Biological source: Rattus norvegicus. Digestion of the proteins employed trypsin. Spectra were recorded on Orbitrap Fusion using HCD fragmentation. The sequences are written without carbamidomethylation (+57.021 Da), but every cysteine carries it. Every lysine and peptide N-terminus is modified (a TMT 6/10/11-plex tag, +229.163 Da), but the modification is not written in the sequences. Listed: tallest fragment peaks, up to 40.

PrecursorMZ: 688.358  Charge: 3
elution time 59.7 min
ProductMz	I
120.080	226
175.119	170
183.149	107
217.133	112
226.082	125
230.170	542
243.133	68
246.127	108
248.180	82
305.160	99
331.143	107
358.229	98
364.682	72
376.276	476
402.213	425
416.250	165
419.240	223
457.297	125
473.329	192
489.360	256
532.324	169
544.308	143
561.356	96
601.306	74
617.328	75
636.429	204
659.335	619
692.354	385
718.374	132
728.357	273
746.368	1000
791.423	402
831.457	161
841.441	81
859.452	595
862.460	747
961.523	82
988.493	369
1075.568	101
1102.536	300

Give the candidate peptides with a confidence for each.
WQDSLENVAVCLPFR [99%]

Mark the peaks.
120.08 [immonium F] | 175.12 [y1] | 230.17 [whole tag] | 243.13 [internal LE] | 305.16 [y2-NH3] | 331.14 [internal AVC] | 402.21 [y3-NH3] | 416.25 [b1] | 419.24 [y3] | 532.32 [y4] | 544.31 [b2] | 659.34 [b3] | 692.35 [y5] | 718.37 [a4] | 728.36 [b4-H2O] | 746.37 [b4] | 791.42 [y6] | 831.46 [a5] | 841.44 [b5-H2O] | 859.45 [b5] | 862.46 [y7] | 961.52 [y8] | 988.49 [b6] | 1075.57 [y9] | 1102.54 [b7]

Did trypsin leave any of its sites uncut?
No missed sites.

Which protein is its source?
Protein ZNF365 (Znf365, Q5PQS2), residues 13 to 27 (not unique: other genes encoding it, 1).

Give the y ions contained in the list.
y1, y3, y4, y5, y6, y7, y8 and y9.

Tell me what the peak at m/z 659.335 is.
The signal at m/z 659.335 corresponds to b3, namely the first 3 residues (WQD), charge 1+.